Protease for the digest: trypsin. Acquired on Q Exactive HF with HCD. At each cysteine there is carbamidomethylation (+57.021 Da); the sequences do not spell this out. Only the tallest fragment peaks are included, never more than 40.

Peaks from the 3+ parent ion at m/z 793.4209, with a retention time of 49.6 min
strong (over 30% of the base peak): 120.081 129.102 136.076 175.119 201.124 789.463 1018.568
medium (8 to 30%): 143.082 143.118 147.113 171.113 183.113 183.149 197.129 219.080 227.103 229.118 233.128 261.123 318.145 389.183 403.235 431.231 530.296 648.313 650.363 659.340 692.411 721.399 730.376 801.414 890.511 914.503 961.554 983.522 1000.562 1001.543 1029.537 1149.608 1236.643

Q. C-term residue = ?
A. Arginine (R).

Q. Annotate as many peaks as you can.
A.
175.119 y1 +R
692.411 y5
789.463 y6 +P
890.511 y7 +T
961.554 y8 +A
1018.568 y9 +G
1149.608 y10 +M
1236.643 y11 +S
229.118 b2 +EV
659.340 b6
1029.537 b10
1000.562 y9-H2O
1001.543 y9-NH3
201.124 a2
143.082 internal AA
143.118 internal GL-CO
171.113 internal GL
197.129 internal VP
219.080 internal SM
233.128 internal PY-CO
261.123 internal PY
318.145 internal PYG
389.183 internal PYQ
431.231 internal PYGL
530.296 internal PYGLV
136.076 Y immonium

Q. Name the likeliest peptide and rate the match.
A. EVPYGLVEAALSMGATPYQIIR - 99%

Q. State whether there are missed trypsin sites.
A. Zero.

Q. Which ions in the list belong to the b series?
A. b2, b6 and b10.

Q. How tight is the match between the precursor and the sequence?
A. The error is +2.4 ppm, given a calculated m/z of 793.4190.